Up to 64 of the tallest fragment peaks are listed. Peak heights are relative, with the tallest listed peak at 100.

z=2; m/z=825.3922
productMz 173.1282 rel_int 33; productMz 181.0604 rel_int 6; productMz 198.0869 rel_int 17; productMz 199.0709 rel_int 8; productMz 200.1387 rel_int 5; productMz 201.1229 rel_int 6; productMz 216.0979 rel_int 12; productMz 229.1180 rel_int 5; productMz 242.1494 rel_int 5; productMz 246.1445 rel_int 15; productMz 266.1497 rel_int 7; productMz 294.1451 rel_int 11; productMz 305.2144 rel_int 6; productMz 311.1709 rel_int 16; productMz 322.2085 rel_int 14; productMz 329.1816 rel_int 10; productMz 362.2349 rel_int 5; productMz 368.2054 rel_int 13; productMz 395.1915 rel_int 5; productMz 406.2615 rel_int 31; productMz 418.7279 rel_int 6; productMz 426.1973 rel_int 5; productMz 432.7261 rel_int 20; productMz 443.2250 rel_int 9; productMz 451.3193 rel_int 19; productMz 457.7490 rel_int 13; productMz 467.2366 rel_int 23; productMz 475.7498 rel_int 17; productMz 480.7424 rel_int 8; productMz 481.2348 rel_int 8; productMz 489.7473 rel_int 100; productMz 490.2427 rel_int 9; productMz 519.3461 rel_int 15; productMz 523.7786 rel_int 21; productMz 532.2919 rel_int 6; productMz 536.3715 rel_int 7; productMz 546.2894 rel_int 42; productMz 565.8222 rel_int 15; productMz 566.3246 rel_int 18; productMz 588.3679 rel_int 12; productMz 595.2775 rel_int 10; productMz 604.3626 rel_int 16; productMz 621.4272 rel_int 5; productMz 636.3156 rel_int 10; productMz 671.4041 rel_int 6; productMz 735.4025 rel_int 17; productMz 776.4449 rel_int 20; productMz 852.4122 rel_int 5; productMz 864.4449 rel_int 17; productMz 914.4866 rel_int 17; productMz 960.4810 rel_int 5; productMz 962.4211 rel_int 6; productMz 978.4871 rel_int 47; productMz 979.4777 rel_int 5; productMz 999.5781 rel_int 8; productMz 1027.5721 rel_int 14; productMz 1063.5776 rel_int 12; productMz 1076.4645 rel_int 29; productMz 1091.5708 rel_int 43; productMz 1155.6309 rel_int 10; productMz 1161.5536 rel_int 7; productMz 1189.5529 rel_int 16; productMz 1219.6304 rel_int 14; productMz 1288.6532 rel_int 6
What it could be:
1) (tmtpro)-TLS(ph)M(ox)ENIQSLN (0.99)
Modified residues: a TMTpro tag on the N-terminus, phosphorylation on S3 and oxidation on M4; Elemental formula: C59[13C]7H114N15[15N]2O27PS; Theoretical neutral mass: 1648.7704 Da; Precursor neutral mass: 1648.770 Da; Termini: one end was not made by the enzyme; Order not shown by the fragments: S3-E5, Q8-S9, L10-N11
Assignments: y2-NH3 = 229.1180 | y2 = 246.1445 | cleaved tag = 305.2144 | int(IQS-H2O) = 311.1709 | int(IQS) = 329.1816 | b1 = 406.2615 | y4-H2O = 443.2250 | b2 = 519.3461 | b3-H3PO4 = 588.3679 | b4-H3PO4 = 735.4025 | b5-H3PO4 = 864.4449 | b5 = 962.4211 | b6-H3PO4 = 978.4871 | b6 = 1076.4645 | b7-H3PO4 = 1091.5708 | a7 = 1161.5536 | b7 = 1189.5529 | b8-H3PO4 = 1219.6304

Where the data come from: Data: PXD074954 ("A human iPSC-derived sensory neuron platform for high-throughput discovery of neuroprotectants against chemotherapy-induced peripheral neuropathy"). The sample comes from Homo sapiens. The sample: run type: fraction series; extract: Fe-NTA phosphopeptide enrichment; fraction: 23. Cleaved with trypsin. Setup: Orbitrap Ascend, HCD.